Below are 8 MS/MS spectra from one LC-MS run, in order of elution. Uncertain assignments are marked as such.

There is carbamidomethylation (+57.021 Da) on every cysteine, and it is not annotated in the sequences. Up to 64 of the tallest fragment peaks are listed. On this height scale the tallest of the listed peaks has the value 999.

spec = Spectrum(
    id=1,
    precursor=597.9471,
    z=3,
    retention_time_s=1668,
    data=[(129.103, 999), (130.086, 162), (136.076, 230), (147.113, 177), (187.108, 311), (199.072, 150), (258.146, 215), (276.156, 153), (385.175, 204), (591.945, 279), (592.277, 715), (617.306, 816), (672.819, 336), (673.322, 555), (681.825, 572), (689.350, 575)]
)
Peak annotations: [(147.113, "y1"), (276.156, "y2"), (689.350, "y6"), (617.306, "y11++"), (681.825, "y12++"), (129.103, "y1-H2O"), (130.086, "y1-NH3"), (258.146, "y2-H2O"), (672.819, "y12-H2O++"), (199.072, "b2-NH3"), (591.945, "precursor-H2O+++"), (592.277, "precursor-NH3+++")]
Top candidate: QSDVEGEETKDQGLEK
Assignment confidence: 90%
Next best: -
Chemical formula: C72H118N20O33
Monoisotopic mass: 1790.8170 Da
Source protein: Dentin sialophosphoprotein-like (A0A3Q7FCM8)
Measured neutral mass: 1790.819 Da
Order not shown by the fragments: Q1-V4, G6-K10, D11-L14

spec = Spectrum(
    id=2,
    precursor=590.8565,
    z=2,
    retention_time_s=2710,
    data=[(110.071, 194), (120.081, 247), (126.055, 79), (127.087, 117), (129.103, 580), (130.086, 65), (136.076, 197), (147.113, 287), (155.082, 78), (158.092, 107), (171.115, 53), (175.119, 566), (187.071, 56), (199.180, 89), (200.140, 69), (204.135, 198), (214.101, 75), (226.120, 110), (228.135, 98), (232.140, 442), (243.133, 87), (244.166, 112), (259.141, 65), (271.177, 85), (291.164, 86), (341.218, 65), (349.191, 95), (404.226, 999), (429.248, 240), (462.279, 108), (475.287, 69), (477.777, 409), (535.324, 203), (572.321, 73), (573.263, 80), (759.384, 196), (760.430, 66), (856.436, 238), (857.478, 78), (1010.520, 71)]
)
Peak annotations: [(147.113, "y1"), (244.166, "y2"), (341.218, "y3"), (535.324, "y5"), (760.430, "y7"), (429.248, "y8++"), (477.777, "y9++"), (129.103, "y1-H2O"), (130.086, "y1-NH3"), (199.180, "a2")]
Top candidate: LLPPPQPPPPK
Assignment confidence: 98%
Next best: -
Chemical formula: C58H93N13O13
Monoisotopic mass: 1179.7016 Da
Source protein: Amidase domain-containing protein (A0A3Q7FSL1)
Measured neutral mass: 1179.698 Da
Order not shown by the fragments: P5-Q6

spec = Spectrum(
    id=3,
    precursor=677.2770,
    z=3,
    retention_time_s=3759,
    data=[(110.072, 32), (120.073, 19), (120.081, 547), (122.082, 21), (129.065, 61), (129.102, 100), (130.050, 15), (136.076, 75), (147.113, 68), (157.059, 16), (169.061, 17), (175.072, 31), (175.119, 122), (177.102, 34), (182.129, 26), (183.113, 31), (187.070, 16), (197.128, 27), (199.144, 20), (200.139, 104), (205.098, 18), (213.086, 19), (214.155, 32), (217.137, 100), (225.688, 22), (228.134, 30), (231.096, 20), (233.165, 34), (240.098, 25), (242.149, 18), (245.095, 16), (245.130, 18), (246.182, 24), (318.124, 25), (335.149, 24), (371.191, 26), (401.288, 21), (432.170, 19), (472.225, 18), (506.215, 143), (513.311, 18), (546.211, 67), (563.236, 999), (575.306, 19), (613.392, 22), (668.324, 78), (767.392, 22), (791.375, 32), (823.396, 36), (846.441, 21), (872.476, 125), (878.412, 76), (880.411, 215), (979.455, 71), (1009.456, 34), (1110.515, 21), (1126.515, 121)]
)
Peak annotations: none
Top candidate: unassigned
Measured neutral mass: 2028.809 Da

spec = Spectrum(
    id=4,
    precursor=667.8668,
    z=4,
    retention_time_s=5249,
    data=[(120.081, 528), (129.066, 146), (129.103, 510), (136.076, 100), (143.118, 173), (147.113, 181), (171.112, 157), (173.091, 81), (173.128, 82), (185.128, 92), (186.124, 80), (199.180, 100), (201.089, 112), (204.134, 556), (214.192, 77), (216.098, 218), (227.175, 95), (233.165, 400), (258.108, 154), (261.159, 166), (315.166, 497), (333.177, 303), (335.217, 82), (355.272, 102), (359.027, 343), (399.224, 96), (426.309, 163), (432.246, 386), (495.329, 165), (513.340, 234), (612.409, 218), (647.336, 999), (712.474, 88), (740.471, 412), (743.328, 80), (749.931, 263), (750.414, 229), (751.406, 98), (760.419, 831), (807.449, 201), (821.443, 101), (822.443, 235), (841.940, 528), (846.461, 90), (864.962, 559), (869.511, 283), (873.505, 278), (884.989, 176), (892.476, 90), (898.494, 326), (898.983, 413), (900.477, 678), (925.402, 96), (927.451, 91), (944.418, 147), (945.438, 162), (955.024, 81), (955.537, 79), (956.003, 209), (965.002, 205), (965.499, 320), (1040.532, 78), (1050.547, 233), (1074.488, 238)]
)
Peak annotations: none
Top candidate: none found
Measured neutral mass: 2667.438 Da

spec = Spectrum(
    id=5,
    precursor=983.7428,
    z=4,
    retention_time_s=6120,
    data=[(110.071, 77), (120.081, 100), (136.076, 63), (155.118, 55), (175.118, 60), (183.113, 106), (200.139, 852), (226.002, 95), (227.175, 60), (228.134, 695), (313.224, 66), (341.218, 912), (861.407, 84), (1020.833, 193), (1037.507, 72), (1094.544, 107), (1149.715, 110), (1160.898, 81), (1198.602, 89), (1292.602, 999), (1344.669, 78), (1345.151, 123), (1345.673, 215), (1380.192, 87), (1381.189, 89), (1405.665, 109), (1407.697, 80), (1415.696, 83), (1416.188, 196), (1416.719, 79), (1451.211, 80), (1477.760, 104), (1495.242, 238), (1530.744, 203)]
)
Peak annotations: [(1292.602, "y10"), (1405.665, "y11"), (1344.669, "y23++"), (1380.192, "y24++"), (1415.696, "y25++"), (1451.211, "y26++"), (228.134, "b2"), (341.218, "b3"), (1477.760, "b29-NH3++"), (200.139, "a2"), (313.224, "a3"), (227.175, "int(LL)"), (110.071, "H immonium"), (120.081, "F immonium"), (136.076, "Y immonium"), (1416.188, "y25++ iso1")]
Top candidate: NLLIGTNFASAAAGFDDKTAILNHAIPFSTQMQYYK
Assignment confidence: 60%
Next best: something else, probability 40%
Measured neutral mass: 3930.942 Da

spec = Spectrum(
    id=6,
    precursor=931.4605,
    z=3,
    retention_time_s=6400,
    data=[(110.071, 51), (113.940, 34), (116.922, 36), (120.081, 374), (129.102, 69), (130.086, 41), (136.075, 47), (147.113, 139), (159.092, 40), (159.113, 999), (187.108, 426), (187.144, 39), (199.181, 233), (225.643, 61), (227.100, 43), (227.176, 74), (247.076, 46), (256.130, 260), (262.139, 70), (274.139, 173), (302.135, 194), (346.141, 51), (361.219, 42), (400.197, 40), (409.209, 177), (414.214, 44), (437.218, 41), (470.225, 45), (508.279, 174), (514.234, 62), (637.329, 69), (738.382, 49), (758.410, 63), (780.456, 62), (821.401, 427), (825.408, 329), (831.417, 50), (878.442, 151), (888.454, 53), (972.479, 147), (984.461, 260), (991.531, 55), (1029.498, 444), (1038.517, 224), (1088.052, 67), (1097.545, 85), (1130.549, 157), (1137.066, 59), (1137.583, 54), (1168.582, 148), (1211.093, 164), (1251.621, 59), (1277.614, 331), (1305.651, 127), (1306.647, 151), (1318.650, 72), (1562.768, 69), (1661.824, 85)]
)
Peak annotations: none
Top candidate: not identified
Measured neutral mass: 2791.360 Da

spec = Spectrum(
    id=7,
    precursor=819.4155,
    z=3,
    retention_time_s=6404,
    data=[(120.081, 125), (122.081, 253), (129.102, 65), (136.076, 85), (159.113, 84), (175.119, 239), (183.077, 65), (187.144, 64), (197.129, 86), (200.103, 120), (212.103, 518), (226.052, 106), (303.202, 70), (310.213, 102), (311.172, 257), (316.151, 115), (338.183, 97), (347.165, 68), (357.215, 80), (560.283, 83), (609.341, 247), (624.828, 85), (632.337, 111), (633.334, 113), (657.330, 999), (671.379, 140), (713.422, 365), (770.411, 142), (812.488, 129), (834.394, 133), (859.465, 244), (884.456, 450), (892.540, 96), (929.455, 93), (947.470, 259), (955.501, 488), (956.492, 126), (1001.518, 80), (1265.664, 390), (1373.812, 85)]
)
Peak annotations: [(175.119, "y1"), (347.165, "y3"), (560.283, "y5"), (657.330, "y6"), (770.411, "y7"), (884.456, "y8"), (955.501, "y9"), (1265.664, "y12"), (633.334, "y12++"), (316.151, "b3"), (834.394, "b7"), (947.470, "b8"), (624.828, "y12-NH3++"), (929.455, "b8-H2O"), (212.103, "int(PN)"), (311.172, "int(PNV)"), (120.081, "F immonium")]
Top candidate: LSDIEEFILMPNVANLPNVGDR
Assignment confidence: 90%
Next best: -
Chemical formula: C108H174N28O35S
Monoisotopic mass: 2455.2417 Da
Source protein: Clathrin heavy chain (LOC101259922, A0A3Q7FM19)
Measured neutral mass: 2455.225 Da
Order not shown by the fragments: L1-D3, I4-F7, L9-M10, P11-V13, N18-V19, G20-D21

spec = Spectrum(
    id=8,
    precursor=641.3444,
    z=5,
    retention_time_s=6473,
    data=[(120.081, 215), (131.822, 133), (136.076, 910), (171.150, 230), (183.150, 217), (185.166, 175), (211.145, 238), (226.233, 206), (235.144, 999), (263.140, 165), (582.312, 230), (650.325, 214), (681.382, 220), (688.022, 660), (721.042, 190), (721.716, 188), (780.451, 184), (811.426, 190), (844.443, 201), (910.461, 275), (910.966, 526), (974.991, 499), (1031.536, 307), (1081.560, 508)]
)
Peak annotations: [(910.461, "y16++"), (974.991, "y17++"), (650.325, "y17+++"), (1031.536, "y18++"), (688.022, "y18+++"), (721.042, "y19+++"), (263.140, "b2"), (844.443, "b7"), (235.144, "a2"), (183.150, "int(PL-CO)"), (211.145, "int(PL)"), (582.312, "int(PLLEE)"), (681.382, "int(PLLEEV)"), (120.081, "F immonium"), (136.076, "Y immonium"), (910.966, "y16++ iso1")]
Top candidate: YVPLLEEVVVLEGAAHFVNQERPHEISK
Assignment confidence: 60%
Next best: something else, probability 40%
Measured neutral mass: 3201.686 Da

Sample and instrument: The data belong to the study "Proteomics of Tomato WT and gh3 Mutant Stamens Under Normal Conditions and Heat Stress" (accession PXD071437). This sample is of Solanum lycopersicum origin. Digested with trypsin. The instrument was Q Exactive.